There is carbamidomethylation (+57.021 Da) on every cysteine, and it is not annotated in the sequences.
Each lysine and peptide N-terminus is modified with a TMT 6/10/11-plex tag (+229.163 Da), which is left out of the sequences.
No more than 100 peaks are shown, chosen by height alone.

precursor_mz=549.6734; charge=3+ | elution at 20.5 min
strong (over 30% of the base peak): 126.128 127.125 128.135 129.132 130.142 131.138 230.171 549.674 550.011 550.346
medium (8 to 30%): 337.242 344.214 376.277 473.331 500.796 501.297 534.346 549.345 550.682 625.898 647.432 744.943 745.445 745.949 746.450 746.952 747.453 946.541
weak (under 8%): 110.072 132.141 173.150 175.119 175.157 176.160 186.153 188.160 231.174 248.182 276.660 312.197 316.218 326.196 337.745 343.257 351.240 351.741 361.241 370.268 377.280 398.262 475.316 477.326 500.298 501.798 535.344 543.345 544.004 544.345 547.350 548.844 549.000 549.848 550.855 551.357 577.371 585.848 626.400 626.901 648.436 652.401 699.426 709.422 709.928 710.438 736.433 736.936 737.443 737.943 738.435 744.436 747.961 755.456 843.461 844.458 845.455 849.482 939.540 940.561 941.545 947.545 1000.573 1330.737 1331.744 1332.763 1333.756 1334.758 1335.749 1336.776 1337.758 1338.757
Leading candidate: NKPSDLGTK - 99%
PTMs: only the fixed ones | Theoretical neutral mass: 1645.9972 Da | Backbone bonds with an ion: 7 of 8 | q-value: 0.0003 | Order not shown by the fragments: S4-D5
Ions assigned:
- reporter ion, 126.13
- reporter ion, 127.13
- reporter ion, 128.14
- reporter ion, 129.13
- reporter ion, 130.14
- reporter ion, 131.14
- reporter ion M+1, 132.14
- intact tag, 230.17
- intact tag M+1, 231.17
- a1+, 316.22
- b1+, 344.21
- b2++, 351.24
- b2++ M+1, 351.74
- y1+, 376.28
- y1+ M+1, 377.28
- y2+, 477.33
- b5++, 500.80
- b5++ M+1, 501.30
- b5++ M+2, 501.80
- y3+, 534.35
- parent-NH3+++, 544.00
- parent+++, 549.67
- parent+++ M+1, 550.01
- parent+++ M+2, 550.35
- parent+++ M+3, 550.68
- b7++, 585.85
- y4+, 647.43
- y4+ M+1, 648.44
- y8++, 652.40
- y6+, 849.48
- y7+, 946.54
- y7+ M+1, 947.55

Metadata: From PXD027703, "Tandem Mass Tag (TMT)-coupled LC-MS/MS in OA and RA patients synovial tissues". The sample was sourced from Homo sapiens. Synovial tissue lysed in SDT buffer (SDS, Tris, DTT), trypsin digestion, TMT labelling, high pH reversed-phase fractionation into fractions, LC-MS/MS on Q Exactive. Recorded for this sample: run type: fraction series; material: synovial tissue; mixed groups: rheumatoid arthritis pools and osteoarthritis pools; extract: high pH reversed-phase peptide fraction. Protease for the digest: trypsin. How were the spectra acquired? On Q Exactive, using HCD.